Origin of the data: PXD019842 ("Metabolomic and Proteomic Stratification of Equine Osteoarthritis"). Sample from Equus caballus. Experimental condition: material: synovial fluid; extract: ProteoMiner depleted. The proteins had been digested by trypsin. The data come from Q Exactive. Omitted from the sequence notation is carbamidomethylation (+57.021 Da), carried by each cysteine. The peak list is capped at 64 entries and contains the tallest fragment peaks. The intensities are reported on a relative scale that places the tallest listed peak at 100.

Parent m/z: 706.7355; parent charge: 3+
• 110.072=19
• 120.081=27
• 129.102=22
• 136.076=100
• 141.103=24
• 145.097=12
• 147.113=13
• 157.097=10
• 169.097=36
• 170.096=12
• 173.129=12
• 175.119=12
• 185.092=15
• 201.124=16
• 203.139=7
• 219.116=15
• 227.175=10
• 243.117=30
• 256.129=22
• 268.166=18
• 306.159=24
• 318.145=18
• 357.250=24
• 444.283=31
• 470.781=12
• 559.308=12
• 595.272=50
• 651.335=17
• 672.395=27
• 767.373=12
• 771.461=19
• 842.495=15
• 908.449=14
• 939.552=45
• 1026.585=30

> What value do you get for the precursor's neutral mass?
From (m/z − 1.00728) × 3 we get 2117.185 Da.

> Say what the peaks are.
120.081 imm. F
129.102 y1-H2O
136.076 imm. Y
141.103 internal PA-CO
145.097 a2
147.113 y1
157.097 internal SP-CO
169.097 internal PA
173.129 internal LS-CO
185.092 internal SP
201.124 internal LS
227.175 internal LL
256.129 internal SPA
268.166 internal PAV
318.145 b3-H2O
357.250 y3
444.283 y4
559.308 y5
672.395 y6
767.373 b7
771.461 y7
842.495 y8
939.552 y9
1026.585 y10

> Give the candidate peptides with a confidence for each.
ATYFGNIVLLSPAVIDSPLK [0.99]